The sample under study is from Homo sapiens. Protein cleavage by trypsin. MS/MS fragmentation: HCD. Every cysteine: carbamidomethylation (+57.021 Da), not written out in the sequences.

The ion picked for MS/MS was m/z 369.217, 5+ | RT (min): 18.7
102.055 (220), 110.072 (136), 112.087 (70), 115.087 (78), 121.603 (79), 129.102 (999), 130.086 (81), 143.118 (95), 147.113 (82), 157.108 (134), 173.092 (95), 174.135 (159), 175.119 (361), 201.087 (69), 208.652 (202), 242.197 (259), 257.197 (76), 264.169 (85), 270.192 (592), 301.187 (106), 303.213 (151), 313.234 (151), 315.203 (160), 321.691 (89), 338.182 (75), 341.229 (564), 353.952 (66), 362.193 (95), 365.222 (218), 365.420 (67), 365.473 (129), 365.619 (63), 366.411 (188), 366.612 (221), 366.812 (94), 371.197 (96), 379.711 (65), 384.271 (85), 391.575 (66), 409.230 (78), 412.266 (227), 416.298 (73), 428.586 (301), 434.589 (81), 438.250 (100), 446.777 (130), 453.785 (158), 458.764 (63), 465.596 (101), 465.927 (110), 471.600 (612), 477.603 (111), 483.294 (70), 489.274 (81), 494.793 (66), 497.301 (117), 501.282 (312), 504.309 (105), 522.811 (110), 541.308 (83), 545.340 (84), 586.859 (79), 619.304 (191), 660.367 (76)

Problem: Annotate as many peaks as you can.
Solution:
mz,ion
102.055,imm(E)
112.087,imm(R-NH3)
157.108,y1-H2O
175.119,y1
208.652,y3++
242.197,a2
264.169,y4-H2O++
270.192,b2
303.213,y2
313.234,a3
341.229,b3
365.619,parent-H2O^5
384.271,a4
391.575,y9+++
412.266,b4
416.298,y3
434.589,y10+++
458.764,y7++
477.603,y11+++
501.282,y12+++
522.811,y8++
541.308,b5
545.340,y4
586.859,y9++
660.367,y5

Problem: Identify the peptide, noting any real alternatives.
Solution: RIAAEEKKKQDELKR (confident)

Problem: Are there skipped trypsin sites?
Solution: Missed cleavages: 5; C-terminal to R1, K7, K8, K9 and K14.

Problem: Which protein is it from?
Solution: ATP synthase F(0) complex subunit e, mitochondrial (ATP5ME, P56385), residues 42 to 56.

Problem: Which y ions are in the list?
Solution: y1, y2, y3, y4, y5, y7, y8, y9, y10, y11 and y12.

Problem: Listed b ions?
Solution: b2, b3, b4 and b5.